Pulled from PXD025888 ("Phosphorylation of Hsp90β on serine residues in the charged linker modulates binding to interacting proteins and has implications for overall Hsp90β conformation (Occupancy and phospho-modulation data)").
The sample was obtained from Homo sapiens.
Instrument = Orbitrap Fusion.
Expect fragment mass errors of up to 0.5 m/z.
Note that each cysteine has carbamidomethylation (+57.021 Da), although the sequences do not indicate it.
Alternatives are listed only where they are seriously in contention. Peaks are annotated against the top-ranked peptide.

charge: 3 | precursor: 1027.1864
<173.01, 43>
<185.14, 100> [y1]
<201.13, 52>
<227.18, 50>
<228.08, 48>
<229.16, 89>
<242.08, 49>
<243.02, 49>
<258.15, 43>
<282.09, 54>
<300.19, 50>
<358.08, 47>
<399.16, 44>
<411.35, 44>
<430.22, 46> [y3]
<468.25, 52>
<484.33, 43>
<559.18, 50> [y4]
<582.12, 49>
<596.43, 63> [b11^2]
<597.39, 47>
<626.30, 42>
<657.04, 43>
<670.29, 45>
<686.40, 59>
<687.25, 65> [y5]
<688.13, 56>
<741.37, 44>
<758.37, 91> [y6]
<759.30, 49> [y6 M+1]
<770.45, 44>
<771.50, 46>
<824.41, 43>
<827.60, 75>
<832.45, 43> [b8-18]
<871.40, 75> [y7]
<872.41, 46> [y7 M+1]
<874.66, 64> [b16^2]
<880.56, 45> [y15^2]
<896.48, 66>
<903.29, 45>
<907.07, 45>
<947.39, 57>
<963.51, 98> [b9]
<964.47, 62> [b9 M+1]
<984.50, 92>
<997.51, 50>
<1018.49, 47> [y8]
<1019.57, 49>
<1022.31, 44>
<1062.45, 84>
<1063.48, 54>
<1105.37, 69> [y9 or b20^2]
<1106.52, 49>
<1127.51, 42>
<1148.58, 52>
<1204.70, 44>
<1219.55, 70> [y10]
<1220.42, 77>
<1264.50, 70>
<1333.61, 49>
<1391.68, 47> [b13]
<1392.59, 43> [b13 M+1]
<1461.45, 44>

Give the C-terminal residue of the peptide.
That is arginine (R).

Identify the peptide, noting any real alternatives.
1. K(+8)LNSGDNLIVEEAVQELNSFLAQENMR(+10) (prob. 0.99)

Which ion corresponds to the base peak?
The ion y1 accounts for m/z 185.14: the last residue (R), charge 1+.

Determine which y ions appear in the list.
y1, y3, y4, y5, y6, y7, y8, y10 and y15.